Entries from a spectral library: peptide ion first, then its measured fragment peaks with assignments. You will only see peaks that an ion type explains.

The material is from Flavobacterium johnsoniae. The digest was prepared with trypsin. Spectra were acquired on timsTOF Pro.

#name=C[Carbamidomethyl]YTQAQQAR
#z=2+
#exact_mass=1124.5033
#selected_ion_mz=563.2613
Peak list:
	[246.1578,55] (y2)
	[296.1060,583] (a2)
	[324.1001,161] (b2)
	[357.1909,55] (y3-NH3)
	[397.1591,63] (a3)
	[407.1394,244] (b3-H2O)
	[425.1522,103] (b3)
	[502.2701,254] (y4)
	[535.1902,47] (b4-H2O)
	[554.2581,218] (p-H2O++)
	[573.3096,519] (y5)
	[624.2488,133] (b5)
	[701.3735,354] (y6)
	[802.4183,999] (y7)
Certainty: 99%

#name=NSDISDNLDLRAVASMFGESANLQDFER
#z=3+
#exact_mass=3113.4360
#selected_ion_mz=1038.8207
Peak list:
	[304.1555,237] (y2)
	[317.1029,377] (b3)
	[451.2279,247] (y3)
	[517.2211,134] (b5)
	[566.2561,344] (y4)
	[604.7911,132] (y10++)
	[633.2860,168] (y11++)
	[707.3463,288] (b13++)
	[742.8666,261] (b14++)
	[746.2936,231] (b7)
	[843.3910,144] (b16-NH3++)
	[921.4404,551] (y7)
	[1018.4772,140] (b19++)
	[1032.8237,134] (p-H2O+++)
	[1033.1527,999] (p-NH3+++)
	[1071.0226,164] (y19++)
	[1457.1748,136] (y26++)
	[2176.0127,434] (b21-H2O)
Certainty: 99%

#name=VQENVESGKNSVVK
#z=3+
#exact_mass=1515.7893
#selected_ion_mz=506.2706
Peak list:
	[228.1333,77] (b2)
	[343.1608,67] (int(ENV))
	[454.1954,104] (b4-NH3)
	[465.2510,111] (y9-H2O++)
	[580.8195,299] (y11++)
	[700.3668,61] (y13-H2O++)
	[700.8568,395] (y13-NH3++)
	[731.4437,184] (y7)
	[818.4758,485] (y8)
	[947.5159,416] (y9)
	[1046.5977,170] (y10)
	[1271.6520,429] (y12-H2O)
	[1289.6665,999] (y12)
	[1417.7301,485] (y13)
Certainty: 99%

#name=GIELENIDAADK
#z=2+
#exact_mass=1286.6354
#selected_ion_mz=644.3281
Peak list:
	[262.1404,250] (y2)
	[404.2127,291] (y4)
	[413.2381,359] (b4)
	[438.2115,260] (y8++)
	[519.2496,212] (y5)
	[559.2739,229] (y10++)
	[746.3745,862] (y7)
	[875.4188,581] (y8)
	[1117.5452,999] (y10)
Certainty: 99%